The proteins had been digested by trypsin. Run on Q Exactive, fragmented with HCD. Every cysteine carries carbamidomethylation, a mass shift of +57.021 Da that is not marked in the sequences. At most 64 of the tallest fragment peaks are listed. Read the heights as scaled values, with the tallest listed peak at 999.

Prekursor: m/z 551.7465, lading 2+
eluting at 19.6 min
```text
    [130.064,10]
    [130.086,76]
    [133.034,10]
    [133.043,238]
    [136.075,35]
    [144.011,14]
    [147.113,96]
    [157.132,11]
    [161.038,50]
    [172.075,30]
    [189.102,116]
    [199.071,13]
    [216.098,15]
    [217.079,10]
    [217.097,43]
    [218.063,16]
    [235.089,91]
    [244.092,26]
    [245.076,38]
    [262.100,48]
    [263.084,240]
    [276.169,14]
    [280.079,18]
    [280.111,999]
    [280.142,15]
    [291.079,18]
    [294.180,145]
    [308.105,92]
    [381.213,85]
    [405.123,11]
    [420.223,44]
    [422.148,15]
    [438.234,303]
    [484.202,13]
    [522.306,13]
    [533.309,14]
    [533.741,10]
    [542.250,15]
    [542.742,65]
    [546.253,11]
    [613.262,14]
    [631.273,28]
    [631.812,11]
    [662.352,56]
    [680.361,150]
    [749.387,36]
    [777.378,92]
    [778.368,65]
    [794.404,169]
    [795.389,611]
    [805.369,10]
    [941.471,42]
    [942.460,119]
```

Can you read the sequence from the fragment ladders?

The precursor appears at m/z 551.7465 with charge 2+; its neutral mass is 1101.478 Da.

Stepping through the y ions from the C-terminus, beginning from water plus a proton (19.018):
y1 147.113: +128.095 = K
y2 294.180: +147.067 = F
y3 381.213: +87.033 = S
y4 438.234: +57.021 = G
y6 680.361: +242.127 = a gap that could be E + L/I, or K + N
y7 795.389: +115.028 = perhaps D
y8 942.460: +147.071 = F
Taking the last y ion from MH+ leaves 160.03 = C(+57.02)

Together the steps give CF[115.028 Da][242.127 Da]GSFK, with each open stretch written as its mass.

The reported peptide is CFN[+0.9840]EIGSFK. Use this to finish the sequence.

115.028 = N[+0.9840] (calculated 115.027)
242.127 = EI (calculated 242.127)
Peptide mass: 1101.480 Da (calculated).

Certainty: probable, 85%
Other candidates: CFNEIGSFK at M+1 [unlikely, 10%]
Peak annotations for the first candidate: 280.111 [a(2)], 795.389 [y(7)], 438.234 [y(4)], 133.043 [a(1)], 680.361 [y(6)], 294.180 [y(2)], 942.460 [y(8)], 147.113 [y(1)], 777.378 [y(7)-H2O], 308.105 [b(2)], 381.213 [y(3)], 130.086 [y(1)-NH3], 542.742 [prec-H2O^2+], 778.368 [y(7)-NH3], 662.352 [y(6)-H2O], 420.223 [y(4)-H2O], 245.076 [internal-N[+0.9840]E], 533.309 [y(5)-H2O], 276.169 [y(2)-H2O], 405.123 [b(3)-H2O]